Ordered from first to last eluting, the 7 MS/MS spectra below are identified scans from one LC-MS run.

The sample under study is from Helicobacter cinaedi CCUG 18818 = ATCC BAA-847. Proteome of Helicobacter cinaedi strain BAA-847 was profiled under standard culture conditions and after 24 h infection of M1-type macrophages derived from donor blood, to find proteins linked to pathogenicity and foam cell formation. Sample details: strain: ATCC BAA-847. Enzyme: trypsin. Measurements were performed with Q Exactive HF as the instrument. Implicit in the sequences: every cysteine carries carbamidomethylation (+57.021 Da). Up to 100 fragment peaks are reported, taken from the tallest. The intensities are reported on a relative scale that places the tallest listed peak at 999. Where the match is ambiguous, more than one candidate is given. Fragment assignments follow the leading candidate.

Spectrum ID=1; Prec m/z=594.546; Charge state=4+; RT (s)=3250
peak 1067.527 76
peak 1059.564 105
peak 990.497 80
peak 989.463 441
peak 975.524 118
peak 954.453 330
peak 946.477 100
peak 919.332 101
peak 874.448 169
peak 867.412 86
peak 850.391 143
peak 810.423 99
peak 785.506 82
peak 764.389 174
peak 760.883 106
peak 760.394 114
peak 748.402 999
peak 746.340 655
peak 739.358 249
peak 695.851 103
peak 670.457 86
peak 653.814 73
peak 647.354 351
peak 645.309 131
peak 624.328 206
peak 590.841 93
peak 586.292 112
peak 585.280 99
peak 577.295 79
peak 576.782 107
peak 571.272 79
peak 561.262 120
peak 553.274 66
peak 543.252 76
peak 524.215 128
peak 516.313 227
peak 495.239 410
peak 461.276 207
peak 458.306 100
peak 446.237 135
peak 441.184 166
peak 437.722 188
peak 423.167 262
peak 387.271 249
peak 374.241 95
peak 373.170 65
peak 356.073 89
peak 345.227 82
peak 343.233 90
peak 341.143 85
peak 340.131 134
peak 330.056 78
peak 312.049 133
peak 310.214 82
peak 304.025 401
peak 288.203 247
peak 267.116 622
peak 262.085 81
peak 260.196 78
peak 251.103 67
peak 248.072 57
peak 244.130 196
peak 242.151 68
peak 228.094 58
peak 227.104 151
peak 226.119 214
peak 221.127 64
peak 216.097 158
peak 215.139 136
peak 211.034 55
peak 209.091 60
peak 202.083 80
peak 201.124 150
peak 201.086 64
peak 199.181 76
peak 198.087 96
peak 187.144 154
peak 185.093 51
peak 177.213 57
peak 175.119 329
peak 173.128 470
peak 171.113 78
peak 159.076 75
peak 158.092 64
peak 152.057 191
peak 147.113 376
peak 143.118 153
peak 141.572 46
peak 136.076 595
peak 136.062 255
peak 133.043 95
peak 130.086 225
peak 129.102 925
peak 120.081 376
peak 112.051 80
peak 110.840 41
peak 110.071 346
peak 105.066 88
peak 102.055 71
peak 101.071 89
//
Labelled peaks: 147.113 = y1 +K, 260.196 = y2 +I, 374.241 = y3 +N, 461.276 = y4 +S, 624.328 = y5 +Y, 739.358 = y6 +D, 867.412 = y7 +Q, 954.453 = y8 +S, 1067.527 = y9 +I, 129.102 = b2 2+ +KK, 764.389 = b6, 990.497 = b8 +PE, 653.814 = b11 2+ +NTT, 130.086 = y1-NH3, 850.391 = y7-NH3, 645.309 = b11-NH3 2+, 341.143 = internal-PEN, 101.071 = imm. Q, 102.055 = imm. E, 136.076 = imm. Y
Best hit: KKENYTPENTTISQDYSNIK isolated at M+2
Probability correct: 99%
Modified residues: none | Monoisotopic mass: 2372.1496 Da | Measured neutral mass: 2374.155 Da (M+2 peak)

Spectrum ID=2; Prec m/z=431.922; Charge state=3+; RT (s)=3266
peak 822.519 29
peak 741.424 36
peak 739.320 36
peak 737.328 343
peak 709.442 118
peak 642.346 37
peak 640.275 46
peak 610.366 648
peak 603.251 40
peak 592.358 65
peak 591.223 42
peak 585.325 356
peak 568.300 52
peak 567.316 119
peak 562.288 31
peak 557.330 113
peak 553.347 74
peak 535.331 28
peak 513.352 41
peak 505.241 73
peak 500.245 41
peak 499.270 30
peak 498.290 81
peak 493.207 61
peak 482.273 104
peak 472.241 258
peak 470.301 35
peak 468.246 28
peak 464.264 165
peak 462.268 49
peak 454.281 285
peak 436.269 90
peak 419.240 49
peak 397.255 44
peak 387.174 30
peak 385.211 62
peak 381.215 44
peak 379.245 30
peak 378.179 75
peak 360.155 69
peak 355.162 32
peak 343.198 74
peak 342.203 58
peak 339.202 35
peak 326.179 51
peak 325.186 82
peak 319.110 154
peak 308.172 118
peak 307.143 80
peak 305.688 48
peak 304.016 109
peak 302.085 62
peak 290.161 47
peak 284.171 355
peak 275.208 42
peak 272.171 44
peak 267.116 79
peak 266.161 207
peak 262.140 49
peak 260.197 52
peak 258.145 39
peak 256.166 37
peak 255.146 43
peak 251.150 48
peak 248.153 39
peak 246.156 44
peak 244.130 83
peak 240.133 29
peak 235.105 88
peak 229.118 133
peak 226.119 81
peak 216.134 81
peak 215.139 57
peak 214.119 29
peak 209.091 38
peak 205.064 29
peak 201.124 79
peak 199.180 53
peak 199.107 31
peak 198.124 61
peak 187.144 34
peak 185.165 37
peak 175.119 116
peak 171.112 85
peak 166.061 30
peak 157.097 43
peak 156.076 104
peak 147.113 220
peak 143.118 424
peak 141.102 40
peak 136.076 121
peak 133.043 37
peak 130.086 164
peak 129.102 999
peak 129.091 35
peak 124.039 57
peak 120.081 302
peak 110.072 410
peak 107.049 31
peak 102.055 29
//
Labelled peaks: 147.113 = y1 +K, 284.171 = y2 +H, 397.255 = y3 +L, 454.281 = y4 +G, 553.347 = y5 +V, 610.366 = y6 +G, 305.688 = y6 2+, 709.442 = y7 +V, 822.519 = y8 +I, 244.130 = b2 +N[Deamidated]K, 343.198 = b3 +V, 472.241 = b4 +E, 585.325 = b5 +I, 741.424 = b7 +VG, 129.102 = y1-H2O, 130.086 = y1-NH3, 266.161 = y2-H2O, 379.245 = y3-H2O, 436.269 = y4-H2O, 226.119 = b2-H2O, 325.186 = b3-H2O, 567.316 = b5-H2O, 568.300 = b5-NH3, 216.134 = a2, 557.330 = a5, 214.119 = internal-GVG, 256.166 = internal-VGV, 308.172 = internal-GLH, 342.203 = internal-VEI, 470.301 = internal-KVEI, 102.055 = imm. E, 110.072 = imm. H
Best hit: N[Deamidated]KVEIVGVGLHK
Probability correct: 99%
Modified residues: deamidation on N1 | Monoisotopic mass: 1292.7452 Da | Measured neutral mass: 1292.744 Da

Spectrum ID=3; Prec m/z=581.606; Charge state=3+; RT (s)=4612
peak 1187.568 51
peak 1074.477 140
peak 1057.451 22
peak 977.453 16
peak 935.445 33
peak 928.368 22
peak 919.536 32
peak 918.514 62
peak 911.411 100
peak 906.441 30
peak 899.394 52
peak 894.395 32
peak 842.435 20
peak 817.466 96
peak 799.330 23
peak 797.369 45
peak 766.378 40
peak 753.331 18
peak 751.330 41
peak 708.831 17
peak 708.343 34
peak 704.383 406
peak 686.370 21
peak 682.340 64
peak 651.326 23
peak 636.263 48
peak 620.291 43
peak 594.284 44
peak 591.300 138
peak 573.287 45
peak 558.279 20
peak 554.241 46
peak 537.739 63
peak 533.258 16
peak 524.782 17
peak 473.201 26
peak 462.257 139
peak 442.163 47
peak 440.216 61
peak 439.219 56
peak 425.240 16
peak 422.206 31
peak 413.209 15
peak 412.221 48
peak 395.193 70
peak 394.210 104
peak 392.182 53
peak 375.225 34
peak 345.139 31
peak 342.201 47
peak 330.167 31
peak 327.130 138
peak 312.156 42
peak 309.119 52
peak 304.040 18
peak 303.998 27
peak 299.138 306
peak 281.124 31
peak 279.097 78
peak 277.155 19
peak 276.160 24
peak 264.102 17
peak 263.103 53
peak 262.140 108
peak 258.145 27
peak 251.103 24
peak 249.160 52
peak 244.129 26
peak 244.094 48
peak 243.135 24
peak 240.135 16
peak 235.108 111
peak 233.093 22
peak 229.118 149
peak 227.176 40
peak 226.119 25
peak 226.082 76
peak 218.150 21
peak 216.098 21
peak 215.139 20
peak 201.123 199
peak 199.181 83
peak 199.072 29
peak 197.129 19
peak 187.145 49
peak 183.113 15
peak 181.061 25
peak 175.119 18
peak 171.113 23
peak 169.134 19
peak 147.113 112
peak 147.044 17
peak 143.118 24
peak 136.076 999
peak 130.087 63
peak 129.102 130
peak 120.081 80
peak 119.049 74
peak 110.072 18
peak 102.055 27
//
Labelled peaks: 147.113 = y1 +K, 276.160 = y2 +E, 439.219 = y3 +Y, 554.241 = y4 +D, 682.340 = y5 +K, 797.369 = y6 +D, 911.411 = y7 +N, 1074.477 = y8 +Y, 537.739 = y8 2+, 1187.568 = y9 +L, 594.284 = y9 2+, 708.343 = y11 2+ +DL, 327.130 = b2 +YY, 442.163 = b3 +D, 129.102 = y1-H2O, 130.087 = y1-NH3, 258.145 = y2-H2O, 894.395 = y7-NH3, 1057.451 = y8-NH3, 309.119 = b2-H2O, 299.138 = a2, 342.201 = internal-DLL, 392.182 = internal-YDL, 473.201 = internal-NDKD, 102.055 = imm. E, 136.076 = imm. Y
Best hit: YYDLLYNDKDYEK isolated at M+1
Probability correct: 99%
Modified residues: none | Monoisotopic mass: 1740.7883 Da | Measured neutral mass: 1741.796 Da (M+1 peak)

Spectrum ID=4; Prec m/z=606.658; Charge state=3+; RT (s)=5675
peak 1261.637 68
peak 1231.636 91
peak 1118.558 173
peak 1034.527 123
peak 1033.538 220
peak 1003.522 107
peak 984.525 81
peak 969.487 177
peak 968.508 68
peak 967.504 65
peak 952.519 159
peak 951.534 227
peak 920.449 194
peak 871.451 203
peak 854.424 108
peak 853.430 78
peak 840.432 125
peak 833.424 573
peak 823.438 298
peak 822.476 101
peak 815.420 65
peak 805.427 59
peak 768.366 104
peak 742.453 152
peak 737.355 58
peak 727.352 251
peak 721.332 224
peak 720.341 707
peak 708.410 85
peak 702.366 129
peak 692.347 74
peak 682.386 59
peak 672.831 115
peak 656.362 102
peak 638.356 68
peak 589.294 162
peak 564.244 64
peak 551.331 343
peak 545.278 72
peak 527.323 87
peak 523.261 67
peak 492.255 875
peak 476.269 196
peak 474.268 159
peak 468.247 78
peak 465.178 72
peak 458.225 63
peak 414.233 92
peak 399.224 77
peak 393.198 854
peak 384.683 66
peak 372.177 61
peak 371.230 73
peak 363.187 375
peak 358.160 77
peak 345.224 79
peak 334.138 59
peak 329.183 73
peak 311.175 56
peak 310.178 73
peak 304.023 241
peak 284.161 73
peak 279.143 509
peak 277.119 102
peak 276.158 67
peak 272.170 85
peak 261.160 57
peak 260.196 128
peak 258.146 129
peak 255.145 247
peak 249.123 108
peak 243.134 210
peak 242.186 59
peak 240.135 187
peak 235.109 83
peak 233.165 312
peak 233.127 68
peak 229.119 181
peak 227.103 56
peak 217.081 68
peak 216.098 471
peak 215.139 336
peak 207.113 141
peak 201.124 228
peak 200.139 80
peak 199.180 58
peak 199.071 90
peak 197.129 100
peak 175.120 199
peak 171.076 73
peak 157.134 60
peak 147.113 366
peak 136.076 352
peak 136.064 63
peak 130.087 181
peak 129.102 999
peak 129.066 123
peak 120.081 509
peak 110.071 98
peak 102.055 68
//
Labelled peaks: 147.113 = y1 +K, 276.158 = y2 +E, 363.187 = y3 +S, 720.341 = y6 +DIE, 833.424 = y7 +I, 1003.522 = y9 +GI, 1118.558 = y10 +N[Deamidated], 1231.636 = y11 +L, 216.098 = b2 +TN, 329.183 = b3 +I, 458.225 = b4 +E, 871.451 = b8, 984.525 = b9 +I, 129.102 = y1-H2O, 130.087 = y1-NH3, 258.146 = y2-H2O, 815.420 = y7-H2O, 199.071 = b2-NH3, 311.175 = b3-H2O, 853.430 = b8-H2O, 854.424 = b8-NH3, 967.504 = b9-NH3, 358.160 = internal-DIE, 371.230 = internal-IEK, 399.224 = internal-LN[Deamidated]GI, 414.233 = internal-KLN[Deamidated]G, 102.055 = imm. E, 968.508 = b9-NH3 iso1
Best hit: TNIEKLN[Deamidated]GIIDIESEK isolated at M+1
Probability correct: 90%
Modified residues: deamidation on N7 | Monoisotopic mass: 1815.9466 Da | Measured neutral mass: 1816.952 Da (M+1 peak)

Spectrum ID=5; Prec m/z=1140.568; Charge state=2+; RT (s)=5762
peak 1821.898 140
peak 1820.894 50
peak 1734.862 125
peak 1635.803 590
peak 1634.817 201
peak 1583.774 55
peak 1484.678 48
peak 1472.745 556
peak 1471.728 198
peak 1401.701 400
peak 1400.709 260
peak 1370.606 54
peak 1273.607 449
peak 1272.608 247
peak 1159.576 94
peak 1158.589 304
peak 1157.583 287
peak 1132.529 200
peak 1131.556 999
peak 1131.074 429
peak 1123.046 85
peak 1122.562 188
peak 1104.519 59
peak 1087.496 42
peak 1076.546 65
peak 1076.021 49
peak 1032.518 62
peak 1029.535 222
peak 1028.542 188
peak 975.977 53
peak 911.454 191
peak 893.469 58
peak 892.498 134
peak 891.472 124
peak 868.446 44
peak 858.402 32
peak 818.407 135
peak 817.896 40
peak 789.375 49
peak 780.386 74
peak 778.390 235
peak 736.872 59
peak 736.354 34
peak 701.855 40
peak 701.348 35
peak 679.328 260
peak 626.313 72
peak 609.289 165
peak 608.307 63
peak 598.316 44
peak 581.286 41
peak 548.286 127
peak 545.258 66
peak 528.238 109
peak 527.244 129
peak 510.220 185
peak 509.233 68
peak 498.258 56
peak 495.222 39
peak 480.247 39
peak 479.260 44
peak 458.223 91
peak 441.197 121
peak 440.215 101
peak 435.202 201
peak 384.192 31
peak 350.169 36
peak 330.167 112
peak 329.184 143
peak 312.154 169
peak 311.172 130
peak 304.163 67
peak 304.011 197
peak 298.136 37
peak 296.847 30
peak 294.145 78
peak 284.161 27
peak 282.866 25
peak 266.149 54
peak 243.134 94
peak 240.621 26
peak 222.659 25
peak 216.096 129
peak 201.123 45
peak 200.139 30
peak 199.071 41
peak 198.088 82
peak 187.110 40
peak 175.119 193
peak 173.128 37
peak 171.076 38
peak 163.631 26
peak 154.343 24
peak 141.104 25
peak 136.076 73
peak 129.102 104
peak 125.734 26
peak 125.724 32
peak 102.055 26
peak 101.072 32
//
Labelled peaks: 175.119 = y1 +R, 304.163 = y2 +E, 435.202 = y3 +M, 548.286 = y4 +I, 679.328 = y5 +M, 778.390 = y6 +V, 891.472 = y7 +I, 1028.542 = y8 +H, 1157.583 = y9 +E, 1272.608 = y10 +D, 1400.709 = y11 +K, 1471.728 = y12 +A, 1634.817 = y13 +Y, 817.896 = y13 2+, 1820.894 = y15 +SV, 216.096 = b2 +QS, 329.184 = b3 +L, 458.223 = b4 +E, 545.258 = b5 +S, 198.088 = b2-H2O, 199.071 = b2-NH3, 311.172 = b3-H2O, 312.154 = b3-NH3, 440.215 = b4-H2O, 441.197 = b4-NH3, 527.244 = b5-H2O, 528.238 = b5-NH3, 626.313 = b6-H2O, 789.375 = b7-H2O, 1104.519 = b10-NH3, 1370.606 = b12-NH3, 101.072 = a1, 330.167 = internal-SLE, 350.169 = internal-SVY, 479.260 = internal-EHIV, 495.222 = internal-DEHI, 102.055 = imm. E, 136.076 = imm. Y, 1158.589 = y9 iso1, 1273.607 = y10 iso1, 1401.701 = y11 iso1, 1821.898 = y15 iso1
Best hit: QSLESVYAKDEHIVMIMER isolated at M+2
Probability correct: 99%
Modified residues: none | Monoisotopic mass: 2277.1133 Da | Measured neutral mass: 2279.121 Da (M+2 peak)

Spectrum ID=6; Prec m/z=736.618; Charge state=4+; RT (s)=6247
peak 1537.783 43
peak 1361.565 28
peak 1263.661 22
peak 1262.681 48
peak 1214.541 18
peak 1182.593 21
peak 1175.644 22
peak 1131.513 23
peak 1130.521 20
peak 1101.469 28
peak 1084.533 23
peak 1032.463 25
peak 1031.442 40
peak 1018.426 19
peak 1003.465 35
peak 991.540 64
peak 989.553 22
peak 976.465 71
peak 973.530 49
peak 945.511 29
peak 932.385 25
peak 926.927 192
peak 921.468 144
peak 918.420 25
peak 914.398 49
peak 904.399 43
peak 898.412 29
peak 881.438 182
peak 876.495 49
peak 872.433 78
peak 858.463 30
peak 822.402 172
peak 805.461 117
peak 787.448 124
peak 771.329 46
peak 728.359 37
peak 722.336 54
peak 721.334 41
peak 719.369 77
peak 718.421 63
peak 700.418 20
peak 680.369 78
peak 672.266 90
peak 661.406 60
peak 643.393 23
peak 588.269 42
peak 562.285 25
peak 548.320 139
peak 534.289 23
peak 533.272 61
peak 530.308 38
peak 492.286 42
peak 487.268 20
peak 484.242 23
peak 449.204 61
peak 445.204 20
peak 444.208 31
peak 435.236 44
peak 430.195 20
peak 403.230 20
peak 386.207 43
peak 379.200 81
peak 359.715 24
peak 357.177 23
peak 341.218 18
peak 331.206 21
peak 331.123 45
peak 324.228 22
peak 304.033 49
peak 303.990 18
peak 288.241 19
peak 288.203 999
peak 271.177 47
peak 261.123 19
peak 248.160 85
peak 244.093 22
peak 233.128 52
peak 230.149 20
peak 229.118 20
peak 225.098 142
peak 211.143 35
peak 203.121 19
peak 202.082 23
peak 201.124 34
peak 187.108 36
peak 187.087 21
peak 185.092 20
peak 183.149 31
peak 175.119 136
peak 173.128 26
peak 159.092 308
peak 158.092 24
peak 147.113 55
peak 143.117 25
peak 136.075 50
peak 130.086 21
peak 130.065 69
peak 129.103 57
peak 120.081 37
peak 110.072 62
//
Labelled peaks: 147.113 = y1 +K, 248.160 = y2 +T, 379.200 = y3 +M, 492.286 = y4 +I, 822.402 = y7 +SNE, 921.468 = y8 +V, 1084.533 = y9 +Y, 898.412 = y16 2+, 926.927 = y17 2+ +G, 976.465 = y18 2+ +V, 225.098 = b2 +HS, 435.236 = b4 +PI, 548.320 = b5 +I, 661.406 = b6 +L, 331.206 = b6 2+, 718.421 = b7 +G, 359.715 = b7 2+, 805.461 = b8 +S, 403.230 = b8 2+, 991.540 = b9 +W, 881.438 = b17 2+, 129.103 = y1-H2O, 130.086 = y1-NH3, 230.149 = y2-H2O, 918.420 = y17-NH3 2+, 530.308 = b5-H2O, 643.393 = b6-H2O, 700.418 = b7-H2O, 787.448 = b8-H2O, 973.530 = b9-H2O, 487.268 = b9-H2O 2+, 872.433 = b17-H2O 2+, 183.149 = internal-PI-CO, 185.092 = internal-SP, 187.108 = internal-VS, 202.082 = internal-SN, 211.143 = internal-PI, 233.128 = internal-PY-CO, 244.093 = internal-NE, 261.123 = internal-PY, 324.228 = internal-PII, 331.123 = internal-SNE, 357.177 = internal-NEI, 430.195 = internal-VSNE, 444.208 = internal-SNEI, 110.072 = imm. H, 136.075 = imm. Y, 159.092 = imm. W
Best hit: HSPIILGSWVGGDRDGNPYVSNEIMTK isolated at M+1
Probability correct: 99%
Modified residues: none | Monoisotopic mass: 2941.4392 Da | Measured neutral mass: 2942.443 Da (M+1 peak)

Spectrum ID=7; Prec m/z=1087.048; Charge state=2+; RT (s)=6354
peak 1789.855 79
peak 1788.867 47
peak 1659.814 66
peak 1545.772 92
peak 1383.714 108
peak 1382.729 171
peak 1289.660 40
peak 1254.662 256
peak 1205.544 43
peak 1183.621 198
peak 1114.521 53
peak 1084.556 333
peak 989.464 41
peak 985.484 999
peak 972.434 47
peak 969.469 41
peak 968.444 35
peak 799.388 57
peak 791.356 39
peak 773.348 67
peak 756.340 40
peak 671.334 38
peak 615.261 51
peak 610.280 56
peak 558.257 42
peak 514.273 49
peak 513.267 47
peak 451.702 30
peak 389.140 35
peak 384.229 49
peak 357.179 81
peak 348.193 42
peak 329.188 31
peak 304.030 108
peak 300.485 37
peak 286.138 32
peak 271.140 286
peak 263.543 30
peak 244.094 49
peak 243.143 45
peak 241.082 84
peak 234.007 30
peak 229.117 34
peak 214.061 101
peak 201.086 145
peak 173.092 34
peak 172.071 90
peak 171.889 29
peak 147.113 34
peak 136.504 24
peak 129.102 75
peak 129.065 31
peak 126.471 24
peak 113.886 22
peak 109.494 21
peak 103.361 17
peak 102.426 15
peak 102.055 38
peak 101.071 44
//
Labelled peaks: 329.188 = y3 +GPR, 514.273 = y5 +NA, 985.484 = y9, 1084.556 = y10 +V, 1183.621 = y11 +V, 1254.662 = y12 +A, 1382.729 = y13 +Q, 1545.772 = y14 +Y, 1659.814 = y15 +N, 1788.867 = y16 +E, 172.071 = b2 +NG, 271.140 = b3 +V, 384.229 = b4 +I, 513.267 = b5 +E, 989.464 = b9, 968.444 = y9-NH3, 610.280 = b6-NH3, 773.348 = b7-NH3, 972.434 = b9-NH3, 243.143 = a3, 129.065 = internal-AG, 244.094 = internal-EN, 286.138 = internal-PST, 357.179 = internal-IEN, 101.071 = imm. Q, 102.055 = imm. E, 1789.855 = y16 iso1
Best hit: NGVIENYQAVVPSTWNAGPR isolated at M+1
Probability correct: 99%
Modified residues: none | Monoisotopic mass: 2171.0760 Da | Measured neutral mass: 2172.081 Da (M+1 peak)